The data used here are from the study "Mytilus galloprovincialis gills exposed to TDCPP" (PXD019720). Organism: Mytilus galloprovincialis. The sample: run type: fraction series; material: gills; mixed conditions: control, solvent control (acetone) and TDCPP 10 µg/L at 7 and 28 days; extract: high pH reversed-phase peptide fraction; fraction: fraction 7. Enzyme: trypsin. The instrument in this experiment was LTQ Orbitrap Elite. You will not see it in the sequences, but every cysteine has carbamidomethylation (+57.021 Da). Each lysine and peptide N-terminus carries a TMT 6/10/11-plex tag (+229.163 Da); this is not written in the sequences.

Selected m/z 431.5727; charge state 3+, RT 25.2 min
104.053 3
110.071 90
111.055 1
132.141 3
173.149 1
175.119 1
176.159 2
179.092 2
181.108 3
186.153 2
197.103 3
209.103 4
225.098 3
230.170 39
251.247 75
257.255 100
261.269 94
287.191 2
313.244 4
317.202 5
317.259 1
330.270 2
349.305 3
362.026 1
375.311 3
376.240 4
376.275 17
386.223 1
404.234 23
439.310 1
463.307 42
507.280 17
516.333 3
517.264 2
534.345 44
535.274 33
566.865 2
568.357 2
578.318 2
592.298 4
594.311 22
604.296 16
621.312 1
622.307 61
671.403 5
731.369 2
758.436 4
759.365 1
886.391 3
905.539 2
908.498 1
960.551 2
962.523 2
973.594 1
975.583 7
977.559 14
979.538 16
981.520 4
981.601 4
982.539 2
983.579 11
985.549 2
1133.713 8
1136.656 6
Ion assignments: 110.071 immonium H, 622.307 b4, 534.345 y3, 463.307 y2, 230.170 tag ion, 535.274 b3, 404.234 b2, 594.311 a4, 507.280 a3, 376.275 y1, 604.296 b4-18, 317.202 b1, 671.403 y4, 376.240 a2, 209.103 int(HA), 758.436 y5, 197.103 int(SH-28), 516.333 y3-18, 104.053 immonium M, 225.098 int(SH), 181.108 int(HA-28), 731.369 a5, 517.264 b3-18, 759.365 b5, 386.223 b2-18
First choice: SSMSHASK
ID confidence: high, 99%
Alternative assignments: none
Mods: only the fixed ones; Mass error: +0.2 ppm; Matched intensity: 53%; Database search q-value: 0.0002; Protein match: Uncharacterized protein (MGAL_10B077567, A0A8B6HIV7); Location: 468-475; Taxon: Mytilus galloprovincialis; Precursor neutral mass: 1291.696 Da